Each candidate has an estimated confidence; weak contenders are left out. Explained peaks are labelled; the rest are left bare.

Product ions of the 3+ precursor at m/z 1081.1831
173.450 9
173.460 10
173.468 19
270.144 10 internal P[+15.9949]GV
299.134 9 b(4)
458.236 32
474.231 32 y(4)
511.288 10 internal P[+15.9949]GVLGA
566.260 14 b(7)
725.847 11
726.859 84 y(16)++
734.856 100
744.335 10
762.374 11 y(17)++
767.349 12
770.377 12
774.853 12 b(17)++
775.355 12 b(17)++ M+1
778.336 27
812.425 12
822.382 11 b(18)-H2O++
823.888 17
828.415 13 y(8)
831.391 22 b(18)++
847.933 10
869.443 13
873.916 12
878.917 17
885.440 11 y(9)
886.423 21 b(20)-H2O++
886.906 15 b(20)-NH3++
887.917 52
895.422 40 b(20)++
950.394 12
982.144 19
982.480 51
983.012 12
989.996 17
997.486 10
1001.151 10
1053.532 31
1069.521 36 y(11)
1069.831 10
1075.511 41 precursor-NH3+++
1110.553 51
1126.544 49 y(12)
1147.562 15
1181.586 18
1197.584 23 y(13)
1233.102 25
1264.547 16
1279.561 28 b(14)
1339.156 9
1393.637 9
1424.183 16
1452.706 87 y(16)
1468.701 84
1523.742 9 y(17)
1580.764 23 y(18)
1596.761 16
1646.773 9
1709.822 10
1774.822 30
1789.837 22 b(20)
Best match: GPSGPP[+15.9949]GP[+15.9949]DGNKGEP[+15.9949]GVLGAPGTAGPSGPSGLP[+15.9949]GER, 15% / GPSGPP[+15.9949]GP[+15.9949]DGNKGEP[+15.9949]GVLGAP[+15.9949]GTAGPSGPSGLPGER, 10%
Too few site-determining ions to place the modification firmly.
Measured neutral mass: 3240.527 Da

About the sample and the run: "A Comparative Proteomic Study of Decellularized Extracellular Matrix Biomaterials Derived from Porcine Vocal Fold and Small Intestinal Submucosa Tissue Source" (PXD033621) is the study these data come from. Taxon: Sus scrofa. The sample: material: small intestinal submucosa; treatment: decellularized (commercial). The proteins had been digested by trypsin. Measurements were performed with Orbitrap Fusion as the instrument.